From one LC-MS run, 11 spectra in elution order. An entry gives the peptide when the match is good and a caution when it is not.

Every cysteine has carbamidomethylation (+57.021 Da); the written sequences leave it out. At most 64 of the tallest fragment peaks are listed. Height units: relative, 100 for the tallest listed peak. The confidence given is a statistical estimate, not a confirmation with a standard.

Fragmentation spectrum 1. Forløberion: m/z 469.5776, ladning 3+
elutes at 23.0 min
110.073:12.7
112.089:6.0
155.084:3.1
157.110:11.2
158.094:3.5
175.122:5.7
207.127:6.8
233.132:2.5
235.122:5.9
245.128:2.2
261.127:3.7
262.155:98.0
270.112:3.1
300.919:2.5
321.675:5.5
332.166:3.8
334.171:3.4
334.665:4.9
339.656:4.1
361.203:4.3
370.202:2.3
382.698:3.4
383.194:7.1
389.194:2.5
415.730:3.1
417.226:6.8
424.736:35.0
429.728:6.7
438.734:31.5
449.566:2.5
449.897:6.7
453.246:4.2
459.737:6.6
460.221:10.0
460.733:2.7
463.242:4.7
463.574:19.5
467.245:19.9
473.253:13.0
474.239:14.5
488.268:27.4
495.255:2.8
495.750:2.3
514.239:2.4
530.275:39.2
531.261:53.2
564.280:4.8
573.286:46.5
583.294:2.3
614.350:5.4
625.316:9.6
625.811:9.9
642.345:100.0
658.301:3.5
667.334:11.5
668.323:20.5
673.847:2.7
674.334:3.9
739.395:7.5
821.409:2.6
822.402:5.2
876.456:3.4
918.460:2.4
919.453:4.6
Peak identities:
110.07 → imm H
112.09 → imm R-NH3
155.08 → internal PG
157.11 → y1-H2O
158.09 → y1-NH3
175.12 → y1
207.13 → internal PH-CO
233.13 → internal PY-CO
235.12 → internal PH
245.13 → y2-NH3
261.13 → internal PY
262.16 → y2
270.11 → internal GPN(deam)
321.68 → b6^2+
332.17 → internal PYA
334.67 → y6^2+
361.20 → b7-H2O^2+
370.20 → b7^2+
383.19 → y7^2+
417.23 → b3
429.73 → b8-H2O^2+
438.73 → b8^2+
460.22 → y9^2+
463.57 → precursor-H2O^3+
467.25 → b9^2+
474.24 → y4
488.27 → b4
495.75 → y10^2+
514.24 → y5-NH3
531.26 → y5
564.28 → b11-H2O^2+
573.29 → b11^2+
583.29 → internal PYAPGP
614.35 → a6
625.32 → b6-NH3
625.81 → y12^2+
642.35 → b6
668.32 → y6
739.40 → b7
822.40 → y8
876.46 → b8
919.45 → y9
First choice: RPYAPGPHGPN(deam)SR [99%]
Mass error: +18.4 ppm
Order not shown by the fragments: P2-Y3, P10-N11

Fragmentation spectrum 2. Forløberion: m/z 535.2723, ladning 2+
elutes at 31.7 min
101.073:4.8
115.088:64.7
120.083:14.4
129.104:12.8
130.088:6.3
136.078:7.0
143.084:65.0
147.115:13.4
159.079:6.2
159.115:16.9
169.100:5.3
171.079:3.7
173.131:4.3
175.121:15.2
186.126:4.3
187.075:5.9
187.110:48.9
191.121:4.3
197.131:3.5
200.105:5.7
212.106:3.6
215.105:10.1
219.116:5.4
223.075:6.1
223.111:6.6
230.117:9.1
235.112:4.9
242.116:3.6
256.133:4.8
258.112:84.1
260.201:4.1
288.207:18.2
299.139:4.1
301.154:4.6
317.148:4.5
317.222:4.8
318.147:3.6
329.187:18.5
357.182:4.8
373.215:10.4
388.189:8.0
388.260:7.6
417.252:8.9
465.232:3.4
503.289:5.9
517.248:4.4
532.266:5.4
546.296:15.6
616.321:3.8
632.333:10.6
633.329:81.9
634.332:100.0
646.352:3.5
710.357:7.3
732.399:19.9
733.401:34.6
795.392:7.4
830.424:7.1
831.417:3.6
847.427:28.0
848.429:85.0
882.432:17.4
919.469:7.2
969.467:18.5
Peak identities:
129.10 → y1-H2O
130.09 → y1-NH3
136.08 → imm Y
147.12 → y1
159.12 → a2
169.10 → b2-H2O
187.11 → b2
256.13 → b3-H2O
260.20 → y2
317.22 → y3
388.26 → y4
503.29 → y5
632.33 → y6
795.39 → y7
882.43 → y8
969.47 → y9
First choice: VSSYEDAGIK selected as M+1 [99%]
Protein's organism: Carnobacterium maltaromaticum
Order not shown by the fragments: none

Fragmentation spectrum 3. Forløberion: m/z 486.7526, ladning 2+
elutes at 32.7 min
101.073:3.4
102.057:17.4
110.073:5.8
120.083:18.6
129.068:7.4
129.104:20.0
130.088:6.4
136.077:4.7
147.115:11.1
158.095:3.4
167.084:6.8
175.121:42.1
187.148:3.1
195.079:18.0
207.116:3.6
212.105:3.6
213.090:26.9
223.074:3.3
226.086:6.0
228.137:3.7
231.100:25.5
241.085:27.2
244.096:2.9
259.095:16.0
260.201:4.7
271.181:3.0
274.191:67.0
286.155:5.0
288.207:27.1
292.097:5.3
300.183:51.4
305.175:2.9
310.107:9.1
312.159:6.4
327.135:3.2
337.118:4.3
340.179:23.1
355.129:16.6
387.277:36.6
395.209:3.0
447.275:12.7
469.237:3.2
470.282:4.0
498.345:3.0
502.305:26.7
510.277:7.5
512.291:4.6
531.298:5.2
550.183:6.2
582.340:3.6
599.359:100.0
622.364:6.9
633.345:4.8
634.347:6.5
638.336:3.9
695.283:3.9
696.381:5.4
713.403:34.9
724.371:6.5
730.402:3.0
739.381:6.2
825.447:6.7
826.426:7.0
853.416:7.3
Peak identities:
102.06 → a1
158.10 → y1-NH3
175.12 → y1
212.11 → internal NP
213.09 → internal PD
226.09 → internal EN-H2O
231.10 → a2
241.09 → b2-H2O
244.10 → internal EN
259.10 → b2
271.18 → y2-NH3
288.21 → y2
300.18 → y5^2+
312.16 → internal PDV
327.14 → internal NPD
355.13 → b3-H2O
387.28 → y3
502.31 → y4
599.36 → y5
696.38 → y6-NH3
713.40 → y6
First choice: EENPDVLR selected as M+1 [99%]
Protein's organism: Carnobacterium maltaromaticum
Order not shown by the fragments: none

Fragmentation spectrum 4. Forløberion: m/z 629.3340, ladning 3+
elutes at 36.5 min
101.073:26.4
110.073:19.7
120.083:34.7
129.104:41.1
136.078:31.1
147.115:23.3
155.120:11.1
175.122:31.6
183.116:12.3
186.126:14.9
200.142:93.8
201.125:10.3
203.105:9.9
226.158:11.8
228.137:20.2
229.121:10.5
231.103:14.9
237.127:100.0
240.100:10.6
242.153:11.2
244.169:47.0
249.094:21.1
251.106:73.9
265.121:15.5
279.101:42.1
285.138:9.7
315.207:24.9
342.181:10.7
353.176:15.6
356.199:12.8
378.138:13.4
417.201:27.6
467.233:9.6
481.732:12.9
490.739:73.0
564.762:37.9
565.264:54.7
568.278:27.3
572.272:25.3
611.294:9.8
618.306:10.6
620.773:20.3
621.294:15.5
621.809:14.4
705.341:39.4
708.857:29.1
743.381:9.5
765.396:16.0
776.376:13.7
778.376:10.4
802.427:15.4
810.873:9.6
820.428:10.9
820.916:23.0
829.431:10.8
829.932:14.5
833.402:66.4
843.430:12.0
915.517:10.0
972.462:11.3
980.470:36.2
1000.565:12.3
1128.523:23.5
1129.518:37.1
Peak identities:
101.07 → imm Q
110.07 → imm H
129.10 → y1-H2O
147.12 → y1
200.14 → a2
226.16 → y2-H2O
228.14 → b2
244.17 → y2
315.21 → y3
356.20 → b3
708.86 → y13^2+
765.40 → y14^2+
820.43 → y15-H2O^2+
820.92 → y15-NH3^2+
829.43 → y15^2+
829.93 → y15^2+ 13C
843.43 → y8
First choice: NIQIHGIHEADVQDAPK selected as M+1 [99%]
Protein's organism: Carnobacterium maltaromaticum
Order not shown by the fragments: N1-I2, H5-E9, A10-D14

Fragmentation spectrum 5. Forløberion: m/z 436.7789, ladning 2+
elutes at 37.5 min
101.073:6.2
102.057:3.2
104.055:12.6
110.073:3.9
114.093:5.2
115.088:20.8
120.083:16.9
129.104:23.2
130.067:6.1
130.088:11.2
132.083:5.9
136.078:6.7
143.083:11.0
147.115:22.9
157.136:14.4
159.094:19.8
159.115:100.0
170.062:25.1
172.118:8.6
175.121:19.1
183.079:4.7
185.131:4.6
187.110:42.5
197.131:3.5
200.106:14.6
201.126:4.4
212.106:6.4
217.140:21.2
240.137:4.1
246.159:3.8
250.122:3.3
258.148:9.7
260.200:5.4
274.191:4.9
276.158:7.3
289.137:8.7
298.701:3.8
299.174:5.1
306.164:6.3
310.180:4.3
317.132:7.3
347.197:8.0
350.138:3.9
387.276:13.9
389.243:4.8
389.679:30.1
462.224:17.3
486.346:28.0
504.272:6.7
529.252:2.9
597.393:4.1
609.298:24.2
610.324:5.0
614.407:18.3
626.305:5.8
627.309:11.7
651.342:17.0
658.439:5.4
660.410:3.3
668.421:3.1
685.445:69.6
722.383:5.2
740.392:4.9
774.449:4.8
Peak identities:
101.07 → imm Q
159.12 → a2
175.12 → y1
187.11 → b2
240.14 → b3-H2O
258.15 → b3
274.19 → y2
299.17 → internal VAQ
387.28 → y3
486.35 → y4
614.41 → y5
668.42 → y6-NH3
685.45 → y6
First choice: SVAQVIVR selected as M+1 [99%]
Protein's organism: Carnobacterium maltaromaticum
Order not shown by the fragments: S1-V2

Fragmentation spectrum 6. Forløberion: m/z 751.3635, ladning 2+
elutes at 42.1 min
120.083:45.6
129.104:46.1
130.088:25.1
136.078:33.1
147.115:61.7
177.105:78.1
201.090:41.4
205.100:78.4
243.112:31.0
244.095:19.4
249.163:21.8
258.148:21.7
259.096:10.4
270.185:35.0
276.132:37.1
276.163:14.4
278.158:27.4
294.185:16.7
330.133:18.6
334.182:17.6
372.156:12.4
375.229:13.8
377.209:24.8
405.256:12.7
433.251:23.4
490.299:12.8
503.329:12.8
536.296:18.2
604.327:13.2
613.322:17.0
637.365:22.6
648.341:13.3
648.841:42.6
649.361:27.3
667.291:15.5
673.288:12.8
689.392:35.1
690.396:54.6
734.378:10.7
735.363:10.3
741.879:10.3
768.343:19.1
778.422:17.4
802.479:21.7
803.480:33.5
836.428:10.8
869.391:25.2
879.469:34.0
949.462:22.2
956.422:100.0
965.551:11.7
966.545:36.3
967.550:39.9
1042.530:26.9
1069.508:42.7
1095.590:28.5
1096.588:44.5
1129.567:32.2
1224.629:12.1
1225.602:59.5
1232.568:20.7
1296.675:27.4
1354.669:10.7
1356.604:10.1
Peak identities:
120.08 → imm F
129.10 → y1-H2O
130.09 → y1-NH3
136.08 → imm Y
147.12 → y1
243.11 → b3
294.19 → y2
372.16 → b4
778.42 → y6
879.47 → y7
1042.53 → y8
1129.57 → y9
First choice: AGNESYTELNQFK selected as M+1 [99%]
Protein's organism: Carnobacterium maltaromaticum
Order not shown by the fragments: A1-N3, E8-Q11

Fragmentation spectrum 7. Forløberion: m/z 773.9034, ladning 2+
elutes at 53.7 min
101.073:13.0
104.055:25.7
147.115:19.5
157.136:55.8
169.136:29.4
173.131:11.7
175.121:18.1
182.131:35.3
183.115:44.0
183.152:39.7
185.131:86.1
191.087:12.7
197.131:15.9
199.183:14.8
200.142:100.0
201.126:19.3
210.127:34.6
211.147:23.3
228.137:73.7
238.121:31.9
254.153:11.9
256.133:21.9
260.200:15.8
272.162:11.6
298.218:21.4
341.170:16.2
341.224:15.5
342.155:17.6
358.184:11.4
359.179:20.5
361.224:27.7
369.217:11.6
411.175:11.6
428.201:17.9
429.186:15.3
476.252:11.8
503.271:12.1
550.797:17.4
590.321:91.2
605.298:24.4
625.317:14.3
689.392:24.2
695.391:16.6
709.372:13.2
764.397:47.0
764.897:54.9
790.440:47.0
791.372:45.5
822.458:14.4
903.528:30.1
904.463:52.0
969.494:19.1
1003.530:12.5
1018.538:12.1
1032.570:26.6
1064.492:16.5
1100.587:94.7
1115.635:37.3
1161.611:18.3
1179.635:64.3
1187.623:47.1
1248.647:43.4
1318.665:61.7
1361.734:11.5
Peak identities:
101.07 → a1
104.06 → imm M
169.14 → internal PV-CO
175.12 → y1
197.13 → internal PV
200.14 → a2
210.13 → b2-H2O
228.14 → b2
341.17 → b3-H2O
342.16 → b3-NH3
359.18 → b3
361.22 → y3
428.20 → b4-H2O
429.19 → b4-NH3
476.25 → y4
550.80 → y9^2+
605.30 → y5
709.37 → y12^2+
764.40 → precursor-H2O^2+
764.90 → precursor-H2O^2+ 13C
791.37 → y6
904.46 → y7
1003.53 → y8
1100.59 → y9
1187.62 → y10
1318.67 → y11
First choice: QVMSPVLWEDSVR selected as M+1 [99%]
Protein's organism: Carnobacterium maltaromaticum
Order not shown by the fragments: S11-V12

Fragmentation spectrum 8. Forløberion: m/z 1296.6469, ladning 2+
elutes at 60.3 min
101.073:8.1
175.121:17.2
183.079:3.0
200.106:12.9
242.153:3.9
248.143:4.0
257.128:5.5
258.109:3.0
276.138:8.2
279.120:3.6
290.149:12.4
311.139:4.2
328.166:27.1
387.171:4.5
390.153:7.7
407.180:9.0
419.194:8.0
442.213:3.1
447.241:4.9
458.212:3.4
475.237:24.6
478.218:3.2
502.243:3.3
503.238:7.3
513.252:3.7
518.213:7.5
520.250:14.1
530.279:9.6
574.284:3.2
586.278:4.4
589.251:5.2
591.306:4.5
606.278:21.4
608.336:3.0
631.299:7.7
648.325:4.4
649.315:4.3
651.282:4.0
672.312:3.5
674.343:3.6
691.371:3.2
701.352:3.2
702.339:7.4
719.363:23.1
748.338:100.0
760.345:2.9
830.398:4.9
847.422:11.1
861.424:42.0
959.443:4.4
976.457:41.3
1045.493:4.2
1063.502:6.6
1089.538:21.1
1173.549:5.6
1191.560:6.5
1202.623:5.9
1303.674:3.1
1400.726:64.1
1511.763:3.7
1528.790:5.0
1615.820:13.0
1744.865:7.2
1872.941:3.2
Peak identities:
101.07 → imm Q
175.12 → y1
183.08 → b2-NH3
200.11 → b2
242.15 → internal LQ
248.14 → internal QF-CO
257.13 → internal QQ
276.14 → internal QF
279.12 → internal FM
290.15 → y2
311.14 → b3-NH3
328.17 → b3
407.18 → internal QFM
419.19 → y3
447.24 → a4
458.21 → b4-NH3
475.24 → b4
502.24 → internal MLQE
589.25 → b5-NH3
606.28 → b5
651.28 → y5
691.37 → a6
701.35 → b6-H2O
702.34 → b6-NH3
719.36 → b6
748.34 → y6
830.40 → b7-NH3
847.42 → b7
861.42 → y7
959.44 → b8-NH3
1045.49 → b9-H2O
1063.50 → b9
1089.54 → y9
1173.55 → b10-H2O
1191.56 → b10
1202.62 → y10
1303.67 → y11
1400.73 → y12
1511.76 → y13-NH3
1528.79 → y13
1615.82 → b14
1744.87 → y15
First choice: AQQFMLQESQPTLLDLPMTEDR selected as M+1 [99%]
Protein's organism: Carnobacterium maltaromaticum
Order not shown by the fragments: A1-Q2, E8-S9, M18-T19

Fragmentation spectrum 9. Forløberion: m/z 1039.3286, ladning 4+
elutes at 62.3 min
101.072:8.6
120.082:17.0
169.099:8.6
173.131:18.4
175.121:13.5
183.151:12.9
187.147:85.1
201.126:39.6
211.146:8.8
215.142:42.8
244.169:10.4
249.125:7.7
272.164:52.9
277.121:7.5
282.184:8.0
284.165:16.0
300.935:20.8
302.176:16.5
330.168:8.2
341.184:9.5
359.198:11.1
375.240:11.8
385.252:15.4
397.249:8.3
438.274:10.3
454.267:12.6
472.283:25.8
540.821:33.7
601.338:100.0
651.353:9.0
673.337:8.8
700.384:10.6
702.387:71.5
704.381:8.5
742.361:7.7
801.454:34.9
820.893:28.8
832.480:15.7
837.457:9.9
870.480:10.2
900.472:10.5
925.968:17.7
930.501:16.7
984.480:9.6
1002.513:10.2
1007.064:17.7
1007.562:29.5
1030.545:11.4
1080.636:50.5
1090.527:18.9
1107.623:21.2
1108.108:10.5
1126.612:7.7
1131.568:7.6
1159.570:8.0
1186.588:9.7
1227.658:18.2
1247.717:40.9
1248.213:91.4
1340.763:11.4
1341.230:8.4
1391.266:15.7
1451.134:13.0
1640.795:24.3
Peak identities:
101.07 → imm Q
120.08 → imm F
173.13 → a2
201.13 → b2
244.17 → y2
272.16 → b3
282.18 → internal PAI
385.25 → b4
454.27 → b5-H2O
472.28 → b5
540.82 → y10^2+
673.34 → internal PFTQQA
700.38 → y6
1007.56 → y19^2+
1080.64 → y10
1107.62 → y21^2+
1126.61 → b11-H2O
1227.66 → y35^3+
1248.21 → y24^2+
1391.27 → y27^2+
First choice: SLALSPFTQQANLTGQPAISLPTHIAEN(deam)GLPLGIHFTAPK selected as M+2 [55%] / another sequence or form [45%]

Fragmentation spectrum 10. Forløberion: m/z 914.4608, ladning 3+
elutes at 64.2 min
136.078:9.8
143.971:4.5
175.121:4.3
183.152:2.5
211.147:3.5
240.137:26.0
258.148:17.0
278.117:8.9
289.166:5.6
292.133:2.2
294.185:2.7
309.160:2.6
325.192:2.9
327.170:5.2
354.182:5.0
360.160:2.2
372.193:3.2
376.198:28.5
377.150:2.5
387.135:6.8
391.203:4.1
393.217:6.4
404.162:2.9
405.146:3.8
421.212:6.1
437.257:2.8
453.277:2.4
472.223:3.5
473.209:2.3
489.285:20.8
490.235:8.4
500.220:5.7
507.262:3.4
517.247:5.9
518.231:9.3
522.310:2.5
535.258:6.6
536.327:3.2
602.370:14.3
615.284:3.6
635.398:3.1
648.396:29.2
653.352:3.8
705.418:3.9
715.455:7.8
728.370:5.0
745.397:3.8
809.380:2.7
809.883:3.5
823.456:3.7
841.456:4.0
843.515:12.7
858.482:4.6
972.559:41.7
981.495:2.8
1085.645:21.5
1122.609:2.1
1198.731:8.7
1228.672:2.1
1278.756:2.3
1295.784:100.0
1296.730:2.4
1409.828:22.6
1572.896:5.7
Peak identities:
136.08 → imm Y
175.12 → y1
437.26 → b4
522.31 → y4
536.33 → b5
635.40 → b6
653.35 → y5
809.38 → y13^2+
809.88 → y13^2+ 13C
823.46 → b8
981.50 → y8
1122.61 → b11
First choice: VSHIVVMGIGEPFDNYDNVMSFLR selected as M+2 [90%]
Protein's organism: Carnobacterium maltaromaticum
Order not shown by the fragments: V1-I4, M7-G8, I9-E11, P12-Y16, D17-V19, S21-L23

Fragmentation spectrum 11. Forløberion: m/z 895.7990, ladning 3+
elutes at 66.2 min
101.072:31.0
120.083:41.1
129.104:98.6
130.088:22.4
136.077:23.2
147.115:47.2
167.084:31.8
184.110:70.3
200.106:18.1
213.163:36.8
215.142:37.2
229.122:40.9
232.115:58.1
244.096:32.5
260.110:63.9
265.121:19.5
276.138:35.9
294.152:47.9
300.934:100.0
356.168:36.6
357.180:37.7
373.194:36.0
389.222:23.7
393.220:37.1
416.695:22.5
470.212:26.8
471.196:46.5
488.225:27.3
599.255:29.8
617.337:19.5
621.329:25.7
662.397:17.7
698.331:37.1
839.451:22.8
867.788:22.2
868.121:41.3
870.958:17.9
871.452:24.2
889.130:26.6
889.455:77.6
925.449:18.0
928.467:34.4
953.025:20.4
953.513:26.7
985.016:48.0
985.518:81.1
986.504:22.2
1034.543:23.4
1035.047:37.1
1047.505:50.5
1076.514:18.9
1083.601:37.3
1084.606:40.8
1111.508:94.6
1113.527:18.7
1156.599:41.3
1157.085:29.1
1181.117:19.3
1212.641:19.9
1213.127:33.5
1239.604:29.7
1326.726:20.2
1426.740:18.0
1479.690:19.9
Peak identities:
101.07 → a1
120.08 → imm F
129.10 → y1-H2O
130.09 → y1-NH3
136.08 → imm Y
147.12 → y1
213.16 → internal VL
229.12 → internal LD
232.12 → a2
244.10 → internal DQ
260.11 → b2
276.14 → y2-H2O
294.15 → y2
356.17 → b3-NH3
357.18 → internal LDQ
373.19 → b3
389.22 → internal IFQ
393.22 → y3
470.21 → b4-H2O
471.20 → b4-NH3
488.23 → b4
599.26 → b5-NH3
621.33 → y5
698.33 → b6-NH3
870.96 → y14^2+
871.45 → y14^2+ 13C
889.13 → precursor-H2O^3+
889.46 → precursor-NH3^3+
925.45 → b8-H2O
928.47 → y15^2+
985.02 → y16^2+
985.52 → y16^2+ 13C
1034.54 → y17^2+
1035.05 → y17^2+ 13C
1047.51 → y9-CH4SO
1111.51 → y9
1212.64 → y20^2+
1239.60 → y10
1426.74 → b12-H2O
First choice: QMLDQVLDIFQIKPDYDLDVM(ox)K selected as M+2 [98%]
Protein's organism: Carnobacterium maltaromaticum
Order not shown by the fragments: Q1-M2, I9-I12, P14-D17, L18-D19

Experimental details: Experimental condition: material: bacterial cells; medium: meat simulation medium; time: exponential growth phase. Proteolysis was carried out with trypsin. Setup: Q Exactive HF-X, HCD.